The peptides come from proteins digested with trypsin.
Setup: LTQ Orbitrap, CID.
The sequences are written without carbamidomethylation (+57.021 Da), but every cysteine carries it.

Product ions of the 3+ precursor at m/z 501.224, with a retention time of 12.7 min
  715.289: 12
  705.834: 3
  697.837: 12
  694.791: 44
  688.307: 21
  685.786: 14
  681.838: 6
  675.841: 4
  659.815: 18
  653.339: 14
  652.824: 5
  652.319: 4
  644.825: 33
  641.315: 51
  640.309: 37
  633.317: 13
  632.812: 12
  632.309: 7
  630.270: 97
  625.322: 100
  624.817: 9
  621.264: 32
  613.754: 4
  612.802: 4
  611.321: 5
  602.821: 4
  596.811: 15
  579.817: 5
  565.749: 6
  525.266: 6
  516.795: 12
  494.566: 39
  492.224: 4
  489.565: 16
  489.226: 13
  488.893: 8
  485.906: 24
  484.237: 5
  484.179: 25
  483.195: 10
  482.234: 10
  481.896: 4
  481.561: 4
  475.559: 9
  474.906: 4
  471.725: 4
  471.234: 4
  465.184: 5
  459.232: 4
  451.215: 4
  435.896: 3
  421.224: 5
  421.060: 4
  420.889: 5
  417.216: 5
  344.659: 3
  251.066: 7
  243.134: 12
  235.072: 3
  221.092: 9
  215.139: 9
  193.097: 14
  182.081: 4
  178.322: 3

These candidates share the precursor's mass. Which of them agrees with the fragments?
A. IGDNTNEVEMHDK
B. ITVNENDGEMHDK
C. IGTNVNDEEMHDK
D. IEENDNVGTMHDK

Candidate D, IEENDNVGTMHDK. In terms of matched b and y ions, the counts are 1 for A, 2 for B, 1 for C and 8 for D.

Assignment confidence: 99%
Assignments: 688.307 -> y6+, 344.659 -> y6++, 451.215 -> y8++, 565.749 -> y10++, 630.270 -> y11++, 694.791 -> y12++, 243.134 -> b2+, 715.289 -> b6+, 621.264 -> y11-H2O++, 685.786 -> y12-H2O++, 215.139 -> a2+